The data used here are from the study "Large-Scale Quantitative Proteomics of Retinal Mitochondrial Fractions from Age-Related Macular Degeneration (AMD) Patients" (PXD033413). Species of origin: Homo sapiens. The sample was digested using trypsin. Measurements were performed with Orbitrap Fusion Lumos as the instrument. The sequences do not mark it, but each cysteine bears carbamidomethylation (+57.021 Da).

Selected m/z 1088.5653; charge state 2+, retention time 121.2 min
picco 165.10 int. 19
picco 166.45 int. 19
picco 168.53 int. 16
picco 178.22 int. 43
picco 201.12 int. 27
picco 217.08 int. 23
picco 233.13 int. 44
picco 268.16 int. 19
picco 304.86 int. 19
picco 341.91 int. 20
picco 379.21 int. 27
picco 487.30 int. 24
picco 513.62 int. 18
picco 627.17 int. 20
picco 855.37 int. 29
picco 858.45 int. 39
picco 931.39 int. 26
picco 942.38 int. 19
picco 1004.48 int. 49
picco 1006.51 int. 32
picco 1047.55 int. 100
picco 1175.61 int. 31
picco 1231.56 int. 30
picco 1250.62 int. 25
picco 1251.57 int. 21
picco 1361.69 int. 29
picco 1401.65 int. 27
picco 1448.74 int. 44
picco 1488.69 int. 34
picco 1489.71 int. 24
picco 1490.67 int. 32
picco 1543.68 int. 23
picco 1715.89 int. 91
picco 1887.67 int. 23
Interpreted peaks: {"201.12": "b2", "268.16": "internal PGL", "858.45": "y15^2+", "1047.55": "y8", "1175.61": "y9", "1361.69": "y11", "1448.74": "y12", "1715.89": "y15"}
Peptide call: SLPYPGLSSVQPEELIYQR, 0.90
Elemental formula: C99H154N24O31
Mass error: -2.4 ppm
Share of listed intensity explained: 36%
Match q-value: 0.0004
Species: Homo sapiens
Precursor neutral mass: 2175.116 Da
Residues the ladder does not order: S1-L2, P3-Y4, P5-L7, S9-V10, P12-R19